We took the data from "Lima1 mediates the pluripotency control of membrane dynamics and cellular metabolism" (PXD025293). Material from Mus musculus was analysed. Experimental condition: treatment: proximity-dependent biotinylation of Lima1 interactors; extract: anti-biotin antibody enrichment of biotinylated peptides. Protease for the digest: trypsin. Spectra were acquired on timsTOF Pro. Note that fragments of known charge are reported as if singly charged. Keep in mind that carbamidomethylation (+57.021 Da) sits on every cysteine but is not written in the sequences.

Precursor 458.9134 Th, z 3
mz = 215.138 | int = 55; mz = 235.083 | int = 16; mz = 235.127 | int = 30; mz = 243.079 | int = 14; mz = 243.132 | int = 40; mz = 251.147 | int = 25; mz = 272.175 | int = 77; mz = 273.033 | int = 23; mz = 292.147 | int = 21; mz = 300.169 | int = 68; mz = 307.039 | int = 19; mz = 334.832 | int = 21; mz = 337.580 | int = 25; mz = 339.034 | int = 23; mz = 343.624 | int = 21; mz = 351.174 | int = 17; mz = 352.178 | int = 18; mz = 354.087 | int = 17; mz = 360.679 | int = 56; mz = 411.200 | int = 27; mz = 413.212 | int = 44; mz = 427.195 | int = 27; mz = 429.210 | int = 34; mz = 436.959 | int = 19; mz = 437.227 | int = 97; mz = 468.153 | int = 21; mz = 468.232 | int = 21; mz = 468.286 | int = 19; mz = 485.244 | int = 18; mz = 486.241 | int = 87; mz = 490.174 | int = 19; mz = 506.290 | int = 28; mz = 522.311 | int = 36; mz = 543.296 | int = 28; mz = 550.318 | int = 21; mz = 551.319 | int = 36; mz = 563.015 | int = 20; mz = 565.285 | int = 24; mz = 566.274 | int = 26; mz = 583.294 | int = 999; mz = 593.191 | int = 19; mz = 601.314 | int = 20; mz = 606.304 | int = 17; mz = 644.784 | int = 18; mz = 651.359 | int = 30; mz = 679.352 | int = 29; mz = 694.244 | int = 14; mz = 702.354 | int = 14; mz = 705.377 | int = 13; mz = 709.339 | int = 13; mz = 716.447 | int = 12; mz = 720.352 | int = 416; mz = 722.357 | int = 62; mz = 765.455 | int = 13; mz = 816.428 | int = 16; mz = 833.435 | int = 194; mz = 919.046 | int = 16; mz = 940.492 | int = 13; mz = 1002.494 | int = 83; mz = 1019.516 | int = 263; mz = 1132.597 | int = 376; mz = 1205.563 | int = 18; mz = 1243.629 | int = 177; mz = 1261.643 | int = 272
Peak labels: 486.241 = y4; 583.294 = y5 +P; 292.147 = y5²⁺; 720.352 = y6 +H; 360.679 = y6²⁺; 833.435 = y7 +I; 1019.516 = y8 +W; 1132.597 = y9 +I; 1261.643 = y10 +E; 243.132 = b2 +LE; 468.232 = y4-H2O; 565.285 = y5-H2O; 1002.494 = y8-NH3; 1243.629 = y10-H2O; 215.138 = a2; 251.147 = IH internal; 272.175 = IW-CO internal; 300.169 = IW internal; 411.200 = EIW-H2O internal; 429.210 = EIW internal; 437.227 = WIH internal
Ranked matches:
1. LEIWIHPSHSR (prob. 99%)
Chemical formula: C63H95N19O16
Calculated mass: 1373.7204 Da
Error: -1.5 ppm
Share of listed intensity explained: 78%
Source protein: Telomerase-binding protein EST1A (Smg6, P61406)
Observed mass: 1373.718 Da
Residues whose order the peaks leave open: S8-R11